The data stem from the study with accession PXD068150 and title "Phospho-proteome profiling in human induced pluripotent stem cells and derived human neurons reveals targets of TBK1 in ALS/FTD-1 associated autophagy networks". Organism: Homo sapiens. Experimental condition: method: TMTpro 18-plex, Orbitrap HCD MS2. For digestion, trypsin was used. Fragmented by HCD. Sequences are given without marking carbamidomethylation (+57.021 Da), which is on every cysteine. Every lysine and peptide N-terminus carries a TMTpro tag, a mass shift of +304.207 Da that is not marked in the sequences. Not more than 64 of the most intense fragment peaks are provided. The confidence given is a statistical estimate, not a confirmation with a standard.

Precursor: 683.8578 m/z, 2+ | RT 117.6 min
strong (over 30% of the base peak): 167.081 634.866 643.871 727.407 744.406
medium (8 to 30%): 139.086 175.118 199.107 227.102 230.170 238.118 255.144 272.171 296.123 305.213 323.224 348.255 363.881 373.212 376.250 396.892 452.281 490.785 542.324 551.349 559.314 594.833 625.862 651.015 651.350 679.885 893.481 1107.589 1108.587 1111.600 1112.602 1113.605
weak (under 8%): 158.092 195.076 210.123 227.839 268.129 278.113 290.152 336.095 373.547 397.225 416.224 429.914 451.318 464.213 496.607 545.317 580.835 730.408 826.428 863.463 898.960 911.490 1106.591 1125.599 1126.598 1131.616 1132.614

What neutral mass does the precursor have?
Neutral mass = 2 × (m/z − 1.00728) = 1365.701 Da.

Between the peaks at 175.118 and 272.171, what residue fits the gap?
The separation is 97.053, consistent with proline (P) at residue mass 97.053.

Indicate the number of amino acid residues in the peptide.
Its length is 10 residues.

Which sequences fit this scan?
APS(ph)PTLGSPR (prob. 0.99)

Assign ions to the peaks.
158.092 = y1-NH3, 175.118 = y1, 255.144 = y2-NH3, 272.171 = y2, 305.213 = whole tag, 348.255 = a1, 376.250 = b1, 416.224 = y4, 542.324 = b3-H3PO4, 634.866 = parent-H3PO4 2+, 727.407 = y7, 893.481 = y9-H3PO4

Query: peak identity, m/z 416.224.
The identity of the m/z 416.224 peak is y4: the last 4 residues (GSPR), charge 1+.